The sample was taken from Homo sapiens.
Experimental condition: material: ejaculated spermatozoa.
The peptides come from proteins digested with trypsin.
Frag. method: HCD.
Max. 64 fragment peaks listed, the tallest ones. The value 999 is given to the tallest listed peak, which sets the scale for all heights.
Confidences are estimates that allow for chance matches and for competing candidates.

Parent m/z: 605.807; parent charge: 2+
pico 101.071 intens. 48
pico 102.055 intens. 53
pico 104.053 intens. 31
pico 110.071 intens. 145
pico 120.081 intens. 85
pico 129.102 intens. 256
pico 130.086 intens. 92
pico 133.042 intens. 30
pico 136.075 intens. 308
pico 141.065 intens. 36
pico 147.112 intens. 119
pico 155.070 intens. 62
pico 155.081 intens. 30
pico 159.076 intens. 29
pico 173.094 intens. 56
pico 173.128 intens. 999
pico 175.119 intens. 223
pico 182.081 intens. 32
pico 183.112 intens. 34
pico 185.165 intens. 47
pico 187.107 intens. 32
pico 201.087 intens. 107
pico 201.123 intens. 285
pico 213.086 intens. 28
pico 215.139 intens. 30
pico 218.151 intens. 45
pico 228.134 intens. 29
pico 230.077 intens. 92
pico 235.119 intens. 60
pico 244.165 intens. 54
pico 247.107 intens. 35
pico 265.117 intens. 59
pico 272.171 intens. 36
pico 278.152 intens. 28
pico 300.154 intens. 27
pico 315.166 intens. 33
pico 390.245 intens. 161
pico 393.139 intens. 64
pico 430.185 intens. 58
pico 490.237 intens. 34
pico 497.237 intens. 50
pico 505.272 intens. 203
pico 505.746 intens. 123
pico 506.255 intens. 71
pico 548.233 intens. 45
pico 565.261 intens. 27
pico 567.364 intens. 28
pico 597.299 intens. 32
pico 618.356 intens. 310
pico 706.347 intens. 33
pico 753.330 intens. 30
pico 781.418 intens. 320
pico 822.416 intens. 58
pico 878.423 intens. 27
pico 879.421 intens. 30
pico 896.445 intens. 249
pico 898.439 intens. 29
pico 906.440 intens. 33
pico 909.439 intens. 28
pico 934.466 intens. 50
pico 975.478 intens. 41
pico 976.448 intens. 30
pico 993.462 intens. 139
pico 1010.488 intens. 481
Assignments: 175.119 -> y1 +R, 390.245 -> y3 +SK, 505.272 -> y4 +D, 618.356 -> y5 +L, 781.418 -> y6 +Y, 896.445 -> y7 +D, 1010.488 -> y8 +N, 505.746 -> y8^2+, 201.123 -> b2 +SL, 315.166 -> b3 +N, 879.421 -> y7-NH3, 993.462 -> y8-NH3, 497.237 -> y8-NH3^2+, 183.112 -> b2-H2O, 173.128 -> a2, 228.134 -> int(LN), 230.077 -> int(ND), 393.139 -> int(NDY), 136.075 -> immonium Y
Suggested sequence: SLNDYLDSKR [99%]
Mods: none; Calculated mass: 1209.5990 Da; Intensity explained: 64%; Bond coverage: 7 of 9; Organism: Homo sapiens